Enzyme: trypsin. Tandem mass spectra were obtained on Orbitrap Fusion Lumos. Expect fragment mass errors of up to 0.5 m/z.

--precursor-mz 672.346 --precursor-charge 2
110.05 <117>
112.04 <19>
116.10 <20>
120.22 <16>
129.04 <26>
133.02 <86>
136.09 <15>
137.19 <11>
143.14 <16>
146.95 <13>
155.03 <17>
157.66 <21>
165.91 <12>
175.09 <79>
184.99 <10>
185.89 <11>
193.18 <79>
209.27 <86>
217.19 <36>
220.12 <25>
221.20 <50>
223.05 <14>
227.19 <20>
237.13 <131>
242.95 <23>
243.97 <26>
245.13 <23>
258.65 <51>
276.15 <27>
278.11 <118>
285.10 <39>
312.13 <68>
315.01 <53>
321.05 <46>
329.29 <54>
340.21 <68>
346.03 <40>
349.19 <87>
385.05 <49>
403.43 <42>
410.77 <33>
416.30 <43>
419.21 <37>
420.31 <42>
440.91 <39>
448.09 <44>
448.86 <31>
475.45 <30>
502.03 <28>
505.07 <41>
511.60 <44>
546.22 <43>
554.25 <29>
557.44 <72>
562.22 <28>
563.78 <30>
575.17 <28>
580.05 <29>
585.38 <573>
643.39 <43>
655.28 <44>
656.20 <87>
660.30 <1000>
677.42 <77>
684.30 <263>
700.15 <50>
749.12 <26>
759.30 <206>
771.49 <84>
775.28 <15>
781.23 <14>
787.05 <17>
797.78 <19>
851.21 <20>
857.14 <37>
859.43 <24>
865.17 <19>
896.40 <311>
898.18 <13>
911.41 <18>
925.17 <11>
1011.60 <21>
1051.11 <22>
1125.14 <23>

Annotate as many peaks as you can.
[(175.09, "y1 +R"), (329.29, "y3 +PG"), (416.30, "y4 +S"), (660.30, "y6 +PF"), (759.30, "y7 +V"), (896.40, "y8 +H"), (221.20, "b2 +GY"), (278.11, "b3 +G"), (349.19, "b4 +A"), (448.09, "b5 +V"), (684.30, "b7 +HV"), (312.13, "y3-NH3"), (546.22, "y5-NH3"), (643.39, "y6-NH3"), (193.18, "a2"), (321.05, "a4"), (420.31, "a5"), (656.20, "a7"), (585.38, "b6 or b12++"), (110.05, "immonium H")]

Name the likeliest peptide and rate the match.
GYGAVHVPFSPGR, 99%